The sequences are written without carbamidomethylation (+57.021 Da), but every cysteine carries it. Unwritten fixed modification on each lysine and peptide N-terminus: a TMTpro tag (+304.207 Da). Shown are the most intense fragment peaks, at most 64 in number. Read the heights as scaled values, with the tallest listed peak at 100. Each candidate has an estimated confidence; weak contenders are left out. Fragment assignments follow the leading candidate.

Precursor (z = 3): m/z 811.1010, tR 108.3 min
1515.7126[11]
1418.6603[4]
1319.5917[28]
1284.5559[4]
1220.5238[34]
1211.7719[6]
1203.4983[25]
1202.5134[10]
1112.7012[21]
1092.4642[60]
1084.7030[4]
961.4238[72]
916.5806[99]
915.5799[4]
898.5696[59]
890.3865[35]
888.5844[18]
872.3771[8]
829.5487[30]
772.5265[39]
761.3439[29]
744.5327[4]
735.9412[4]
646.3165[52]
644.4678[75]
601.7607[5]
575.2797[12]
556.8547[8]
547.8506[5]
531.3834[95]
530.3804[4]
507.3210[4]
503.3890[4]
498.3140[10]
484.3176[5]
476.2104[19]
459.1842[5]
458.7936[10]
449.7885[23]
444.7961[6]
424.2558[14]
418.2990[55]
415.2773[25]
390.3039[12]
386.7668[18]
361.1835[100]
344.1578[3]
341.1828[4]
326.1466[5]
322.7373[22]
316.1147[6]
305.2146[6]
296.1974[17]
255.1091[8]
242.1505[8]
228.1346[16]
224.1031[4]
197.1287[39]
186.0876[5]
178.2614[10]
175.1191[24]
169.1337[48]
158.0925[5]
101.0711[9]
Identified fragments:
  101.0711 imm(Q)
  158.0925 y1-NH3
  169.1337 int PV-CO
  175.1191 y1
  186.0876 int QG
  197.1287 int PV
  228.1346 int VQ
  242.1505 int LQ
  296.1974 int PVV
  305.2146 tag ion
  316.1147 int AED
  341.1828 int GSPV
  344.1578 y3-NH3
  361.1835 y3
  390.3039 a1
  418.2990 b1
  424.2558 int PVVQ
  459.1842 y4-NH3
  476.2104 y4
  503.3890 a2
  531.3834 b2
  575.2797 y5
  601.7607 y11-H2O++
  644.4678 b3
  646.3165 y6
  744.5327 a4
  761.3439 y7
  772.5265 b4
  829.5487 b5
  872.3771 y8-H2O
  888.5844 a6
  890.3865 y8
  898.5696 b6-H2O
  916.5806 b6
  961.4238 y9
  1084.7030 a8
  1092.4642 y10
  1112.7012 b8
  1202.5134 y11-H2O
  1203.4983 y11-NH3
  1211.7719 b9
  1220.5238 y11
  1319.5917 y12
  1418.6603 y13
  1515.7126 y14
Hits:
#1 IILQGSPVVQMAEDAVDGER: 99%
Modifications: only the fixed ones; Monoisotopic mass: 2430.2749 Da; Explained intensity: 87%; Bonds covered: 18 of 19; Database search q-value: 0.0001; Precursor neutral mass: 2430.281 Da; Order taken from the database: G18-E19

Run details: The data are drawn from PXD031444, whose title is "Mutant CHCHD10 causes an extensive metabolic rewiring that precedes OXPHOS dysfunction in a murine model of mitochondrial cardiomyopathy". Source organism: Mus musculus. Sample conditions: material: heart. The proteins were cleaved with trypsin. Data were collected with HCD fragmentation on Orbitrap Fusion Lumos.